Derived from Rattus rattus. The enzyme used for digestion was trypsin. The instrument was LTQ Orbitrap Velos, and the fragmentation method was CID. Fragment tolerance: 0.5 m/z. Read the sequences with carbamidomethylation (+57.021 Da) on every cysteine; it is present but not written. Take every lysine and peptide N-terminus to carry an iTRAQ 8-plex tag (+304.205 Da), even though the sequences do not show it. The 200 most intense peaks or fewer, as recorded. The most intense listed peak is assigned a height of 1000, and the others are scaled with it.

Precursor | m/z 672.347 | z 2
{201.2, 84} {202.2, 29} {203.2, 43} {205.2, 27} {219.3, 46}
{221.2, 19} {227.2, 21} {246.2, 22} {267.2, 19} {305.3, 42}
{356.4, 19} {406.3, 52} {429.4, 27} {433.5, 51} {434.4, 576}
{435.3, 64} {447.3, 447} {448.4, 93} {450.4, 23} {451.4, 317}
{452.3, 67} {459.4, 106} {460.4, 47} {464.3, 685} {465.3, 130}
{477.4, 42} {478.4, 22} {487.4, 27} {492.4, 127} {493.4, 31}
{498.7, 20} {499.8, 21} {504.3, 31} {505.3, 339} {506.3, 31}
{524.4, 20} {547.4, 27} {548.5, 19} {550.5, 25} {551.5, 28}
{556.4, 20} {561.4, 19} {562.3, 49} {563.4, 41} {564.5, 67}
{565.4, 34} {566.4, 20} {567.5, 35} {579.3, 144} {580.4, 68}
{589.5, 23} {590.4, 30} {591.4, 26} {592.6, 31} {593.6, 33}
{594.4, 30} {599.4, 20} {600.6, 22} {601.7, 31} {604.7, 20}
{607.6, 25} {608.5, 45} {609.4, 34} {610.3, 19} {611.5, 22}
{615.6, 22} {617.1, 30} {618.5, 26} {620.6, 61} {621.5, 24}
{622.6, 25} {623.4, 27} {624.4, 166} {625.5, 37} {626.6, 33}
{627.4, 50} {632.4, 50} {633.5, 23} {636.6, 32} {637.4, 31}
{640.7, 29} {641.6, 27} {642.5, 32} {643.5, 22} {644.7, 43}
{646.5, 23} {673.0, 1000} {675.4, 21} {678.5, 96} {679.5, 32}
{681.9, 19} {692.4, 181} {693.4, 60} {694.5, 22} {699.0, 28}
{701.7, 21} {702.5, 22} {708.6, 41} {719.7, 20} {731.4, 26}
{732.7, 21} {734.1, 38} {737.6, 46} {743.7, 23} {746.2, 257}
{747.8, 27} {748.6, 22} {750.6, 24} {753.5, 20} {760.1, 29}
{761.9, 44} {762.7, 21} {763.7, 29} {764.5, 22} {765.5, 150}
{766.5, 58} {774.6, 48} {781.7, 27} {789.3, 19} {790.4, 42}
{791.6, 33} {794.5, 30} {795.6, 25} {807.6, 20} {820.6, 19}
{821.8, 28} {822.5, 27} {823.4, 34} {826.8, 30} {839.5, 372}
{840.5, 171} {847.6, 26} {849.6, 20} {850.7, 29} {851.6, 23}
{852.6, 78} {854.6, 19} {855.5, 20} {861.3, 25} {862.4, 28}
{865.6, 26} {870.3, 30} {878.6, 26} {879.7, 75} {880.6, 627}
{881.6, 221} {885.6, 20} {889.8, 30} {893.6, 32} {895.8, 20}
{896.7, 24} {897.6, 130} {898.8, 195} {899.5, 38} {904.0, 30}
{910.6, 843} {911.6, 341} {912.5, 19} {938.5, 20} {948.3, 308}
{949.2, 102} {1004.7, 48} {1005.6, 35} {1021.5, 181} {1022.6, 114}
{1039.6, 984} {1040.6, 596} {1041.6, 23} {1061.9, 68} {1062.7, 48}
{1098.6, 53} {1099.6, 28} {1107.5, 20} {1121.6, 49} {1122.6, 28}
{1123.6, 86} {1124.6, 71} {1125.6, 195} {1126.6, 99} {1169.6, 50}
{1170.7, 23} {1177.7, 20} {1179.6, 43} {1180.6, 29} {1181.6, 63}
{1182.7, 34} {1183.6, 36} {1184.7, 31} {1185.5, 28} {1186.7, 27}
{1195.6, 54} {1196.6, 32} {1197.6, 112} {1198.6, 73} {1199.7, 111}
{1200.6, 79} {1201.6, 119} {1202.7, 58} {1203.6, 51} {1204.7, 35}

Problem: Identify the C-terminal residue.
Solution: It is arginine (R).

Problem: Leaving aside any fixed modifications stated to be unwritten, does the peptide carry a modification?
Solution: Yes, the peptide carries dioxidation on W6.

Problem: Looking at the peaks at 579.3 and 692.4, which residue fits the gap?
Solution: The gap amounts to 113.1; the matching residue is leucine or isoleucine (L/I) at residue mass 113.1.

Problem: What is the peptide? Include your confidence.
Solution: EAFIDW(+31.99)AR
ID confidence: 90%

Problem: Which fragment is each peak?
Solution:
mz,ion
246.2,y2
406.3,a1
434.4,b1
435.3,b1+i
464.3,y3
465.3,y3+i
477.4,a2
487.4,b2-18
505.3,b2
506.3,b2+i
579.3,y4
580.4,y4+i
624.4,a3
692.4,y5
693.4,y5+i
765.5,b4
766.5,b4+i
839.5,y6
840.5,y6+i
880.6,b5
881.6,b5+i
910.6,y7
911.6,y7+i
1098.6,b6
1099.6,b6+i
1169.6,b7
1170.7,b7+i

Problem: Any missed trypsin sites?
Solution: Zero missed sites.

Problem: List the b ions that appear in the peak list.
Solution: b1, b2, b4, b5, b6 and b7.